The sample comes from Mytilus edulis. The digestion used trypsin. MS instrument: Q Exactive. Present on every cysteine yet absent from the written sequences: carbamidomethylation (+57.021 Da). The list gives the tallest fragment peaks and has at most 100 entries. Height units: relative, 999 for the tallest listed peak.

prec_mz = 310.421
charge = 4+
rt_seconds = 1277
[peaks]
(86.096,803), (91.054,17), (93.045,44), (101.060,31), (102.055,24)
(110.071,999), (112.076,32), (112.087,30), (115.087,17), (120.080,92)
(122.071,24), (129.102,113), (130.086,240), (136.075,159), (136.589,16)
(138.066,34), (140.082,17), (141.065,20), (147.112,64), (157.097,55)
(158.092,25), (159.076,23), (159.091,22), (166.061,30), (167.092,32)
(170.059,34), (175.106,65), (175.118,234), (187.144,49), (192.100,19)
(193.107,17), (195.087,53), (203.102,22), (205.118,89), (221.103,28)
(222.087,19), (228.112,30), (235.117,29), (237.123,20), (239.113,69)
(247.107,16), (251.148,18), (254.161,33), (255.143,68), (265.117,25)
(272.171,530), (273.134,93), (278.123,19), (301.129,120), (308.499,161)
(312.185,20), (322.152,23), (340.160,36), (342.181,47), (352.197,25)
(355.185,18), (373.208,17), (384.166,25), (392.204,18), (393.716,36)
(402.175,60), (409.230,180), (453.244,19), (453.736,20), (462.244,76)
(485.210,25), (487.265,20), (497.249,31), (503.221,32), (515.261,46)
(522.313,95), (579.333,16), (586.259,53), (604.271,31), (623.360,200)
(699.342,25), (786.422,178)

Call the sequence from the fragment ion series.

The precursor ion at m/z 310.421 carries charge 4+, so its neutral mass is 1237.655 Da.

Starting from water plus a proton (19.018), the y series reads from the C-terminus:
y1 175.118: +156.100 = R
y2 272.171: +97.053 = P
y3 409.230: +137.059 = H
y4 522.313: +113.083 = L/I
y5 623.360: +101.047 = T
y6 786.422: +163.062 = Y
Step from the final y ion to the whole peptide (MH+): 452.24 = a gap, not read here

Putting the steps together: <452.24>YTLHPR. This is not a full sequence. Leu and Ile weigh the same, so both are written L.

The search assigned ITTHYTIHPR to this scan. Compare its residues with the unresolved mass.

452.24: ITTH, 452.238 by calculation
The whole peptide comes to 1237.657 Da, against 1237.655 measured.

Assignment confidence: very strong, 99%
Fragment ions:
imm. L/I 86.096
imm. H 110.071
imm. R-NH3 112.087
imm. Y 136.075
y2++ 136.589
y1-NH3 158.092
internal TT-CO 175.106
y1 175.118
a2 187.144
internal TT 203.102
y3++ 205.118
internal TH-H2O 221.103
internal HP 235.117
internal YT-CO 237.123
internal TH 239.113
internal YT-H2O 247.107
internal IH 251.148
y2-H2O 254.161
y2-NH3 255.143
internal YT 265.117
y2 272.171
internal HY-CO 273.134
internal HY 301.129
y7+++ 308.499
y5++ 312.185
internal TTH-H2O 322.152
internal TTH 340.160
y8+++ 342.181
internal TIH 352.197
internal THY-H2O 384.166
y3-NH3 392.204
y6++ 393.716
internal THY 402.175
y3 409.230
b4 453.244
y7-NH3++ 453.736
y7++ 462.244
internal TTHY 503.221
internal HYTI 515.261
y4 522.313
y5 623.360
b6-H2O 699.342
y6 786.422